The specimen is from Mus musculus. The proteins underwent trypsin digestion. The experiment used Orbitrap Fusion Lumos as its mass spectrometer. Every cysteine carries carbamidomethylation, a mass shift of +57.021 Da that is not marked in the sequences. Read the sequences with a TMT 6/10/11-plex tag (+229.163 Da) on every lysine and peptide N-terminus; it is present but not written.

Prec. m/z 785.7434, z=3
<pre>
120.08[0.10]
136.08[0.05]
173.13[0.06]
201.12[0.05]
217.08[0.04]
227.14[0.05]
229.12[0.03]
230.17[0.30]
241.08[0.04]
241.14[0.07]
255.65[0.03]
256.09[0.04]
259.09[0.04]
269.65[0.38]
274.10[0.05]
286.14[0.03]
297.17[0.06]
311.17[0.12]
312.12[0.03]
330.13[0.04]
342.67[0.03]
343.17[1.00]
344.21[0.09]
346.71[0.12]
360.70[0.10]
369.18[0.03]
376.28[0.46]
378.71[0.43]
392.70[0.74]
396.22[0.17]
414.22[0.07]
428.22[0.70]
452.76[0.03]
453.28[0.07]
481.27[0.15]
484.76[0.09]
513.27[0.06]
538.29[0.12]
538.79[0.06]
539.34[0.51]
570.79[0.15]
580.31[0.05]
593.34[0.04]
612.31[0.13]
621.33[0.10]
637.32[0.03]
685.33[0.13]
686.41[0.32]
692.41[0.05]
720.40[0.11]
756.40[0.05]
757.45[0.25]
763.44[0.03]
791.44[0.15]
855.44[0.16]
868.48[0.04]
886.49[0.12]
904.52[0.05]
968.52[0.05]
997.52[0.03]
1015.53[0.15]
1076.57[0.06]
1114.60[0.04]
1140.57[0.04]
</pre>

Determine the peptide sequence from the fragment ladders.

Charge 3+ and m/z 785.7434 put the neutral mass of the precursor at 2354.208 Da.

The y series is read from the C-terminus and starts from water plus a proton (19.018):
y1 376.28: +357.26 = K(+229.16)
y2 539.34: +163.06 = Y
y3 686.41: +147.07 = F
y4 757.45: +71.04 = A
y5 886.49: +129.04 = E
y6 1015.53: +129.04 = E
y7 1114.60: +99.07 = V
MH+ exceeds the last y ion by 1240.62, corresponding to an unassigned stretch

b ions read from the N-terminal end; the starting point is a proton (1.007):
b1 344.21: +343.20 = N with the terminal +229.16
b2 481.27: +137.06 = H
b3 538.29: +57.02 = G
b4 685.33: +147.04 = M(+15.99)
b6 855.44: +170.11 = a gap that could be A + V, or G + L/I
b7 968.52: +113.08 = L/I
b9 1140.57: +172.05 = a gap that could be D + G

The complement of y 1114.60 lies 101.05 from b 1140.57: T

What the steps support is NHGM[+15.9949]<gap 170.11>L<gap 172.05>TVEEAFYK; they leave the rest open. Any L could be I.

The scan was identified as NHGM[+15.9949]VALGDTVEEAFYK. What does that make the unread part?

VA weighs 170.106, for the gap of 170.11.
GD weighs 172.048, for the gap of 172.05.
Its calculated mass is 2354.198 Da, and the precursor gives 2354.208.

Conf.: 0.99
Peak labels:
376.28	y1
539.34	y2
686.41	y3
757.45	y4
886.49	y5
1015.53	y6
1114.60	y7
344.21	b1
481.27	b2
241.14	b2^2
538.29	b3
269.65	b3^2
685.33	b4
343.17	b4^2
392.70	b5^2
855.44	b6
428.22	b6^2
968.52	b7
484.76	b7^2
513.27	b8^2
1140.57	b9
570.79	b9^2
868.48	y5-H2O
997.52	y6-H2O
621.33	b4-CH4SO
720.40	b5-CH4SO
791.44	b6-CH4SO
904.52	b7-CH4SO
1076.57	b9-CH4SO
612.31	b10-H2O^2
453.28	a2
173.13	TV-CO internal
201.12	TV internal
217.08	DT internal
229.12	VE internal
241.08	EE-H2O internal
256.09	GDT-H2O internal
259.09	EE internal
274.10	GDT internal
286.14	LGD internal
312.12	EEA-H2O internal
330.13	EEA internal
120.08	F immonium
136.08	Y immonium
230.17	intact tag